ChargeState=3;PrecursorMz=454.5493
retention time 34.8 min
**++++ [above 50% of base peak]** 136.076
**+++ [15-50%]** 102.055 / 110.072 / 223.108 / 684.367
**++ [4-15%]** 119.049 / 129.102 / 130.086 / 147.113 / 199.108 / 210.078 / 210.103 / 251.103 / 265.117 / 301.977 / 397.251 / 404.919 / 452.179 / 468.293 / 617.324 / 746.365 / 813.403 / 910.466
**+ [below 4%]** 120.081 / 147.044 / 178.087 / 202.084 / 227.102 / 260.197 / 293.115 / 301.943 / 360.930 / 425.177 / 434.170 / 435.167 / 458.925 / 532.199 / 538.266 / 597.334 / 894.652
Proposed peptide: YSSNPESEAHLK
Confidence: 99%
Other possibilities: nothing close
Modified residues: none; Elemental formula: C58H88N16O22; Mass error: +0.1 ppm; Intensity explained: 74%; Bonds covered: 9 of 11; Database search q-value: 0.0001
Assignments: 102.055 [imm E], 110.072 [imm H], 129.102 [y1-H2O], 130.086 [y1-NH3], 136.076 [imm Y], 147.113 [y1], 199.108 [int(PE-CO)], 202.084 [int(SN)], 223.108 [a2], 227.102 [int(PE)], 251.103 [b2], 260.197 [y2], 397.251 [y3], 425.177 [int(SEAH)], 434.170 [b4-H2O], 452.179 [b4], 468.293 [y4], 532.199 [b5-NH3], 597.334 [y5], 684.367 [y6], 813.403 [y7], 910.466 [y8]

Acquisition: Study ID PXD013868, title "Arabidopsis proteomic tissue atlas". Material from Arabidopsis thaliana was analysed. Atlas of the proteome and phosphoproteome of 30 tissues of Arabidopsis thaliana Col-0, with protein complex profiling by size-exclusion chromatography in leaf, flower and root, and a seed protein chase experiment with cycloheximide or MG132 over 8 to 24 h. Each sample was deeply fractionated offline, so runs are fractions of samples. Sample details: strain: Columbia-0; genotype: wild type. Proteins were cut into peptides with trypsin. The instrument was Q Exactive HF, and the fragmentation method was HCD.